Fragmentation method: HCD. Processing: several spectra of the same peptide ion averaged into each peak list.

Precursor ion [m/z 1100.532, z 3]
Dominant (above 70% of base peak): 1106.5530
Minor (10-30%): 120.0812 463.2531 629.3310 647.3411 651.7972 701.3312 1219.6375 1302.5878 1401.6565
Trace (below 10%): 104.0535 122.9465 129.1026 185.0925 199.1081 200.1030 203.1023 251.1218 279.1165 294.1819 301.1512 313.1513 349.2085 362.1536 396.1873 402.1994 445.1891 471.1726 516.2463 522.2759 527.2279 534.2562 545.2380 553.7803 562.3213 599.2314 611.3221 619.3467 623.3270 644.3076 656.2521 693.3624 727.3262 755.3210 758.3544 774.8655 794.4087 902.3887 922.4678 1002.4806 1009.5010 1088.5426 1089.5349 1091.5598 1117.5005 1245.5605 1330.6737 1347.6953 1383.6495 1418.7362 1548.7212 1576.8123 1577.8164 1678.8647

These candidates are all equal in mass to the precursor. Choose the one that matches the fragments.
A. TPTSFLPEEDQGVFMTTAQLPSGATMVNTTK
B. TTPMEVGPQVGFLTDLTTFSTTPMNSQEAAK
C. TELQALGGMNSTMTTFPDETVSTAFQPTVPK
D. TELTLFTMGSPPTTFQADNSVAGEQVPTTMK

The answer is A, TPTSFLPEEDQGVFMTTAQLPSGATMVNTTK. Series b and y, matched ions: 21 for A, 1 for B, 0 for C and 0 for D.

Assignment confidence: 0.99
Annotation:
ion	m/z
y11	1106.5530
b6	647.3411
immonium F	120.0812
b13	1401.6565
y12	1219.6375
y4	463.2531
b6-H2O	629.3310
b12	1302.5878
y11++	553.7803
b5-H2O	516.2463
y11-NH3	1089.5349
y5	562.3213
b5	534.2562
b14	1548.7212
y11-H2O	1088.5426
y7	794.4087
a6	619.3467
y9	922.4678
y10	1009.5010
internal PS	185.0925
y13-NH3	1330.6737
y13	1347.6953
y6	693.3624
internal FM	279.1165
internal TAQ	301.1512
y14	1418.7362
internal PSGATM	545.2380
internal AQ	200.1030
internal PEED	471.1726
internal PEEDQ	599.2314
b2	199.1081
internal FM-CO	251.1218
internal PSGA	313.1513
internal PEEDQG	656.2521
internal TTAQ	402.1994
immonium M	104.0535
b10	1117.5005
internal TT	203.1023
b9	1002.4806
b11	1245.5605
y1-H2O	129.1026
y3	349.2085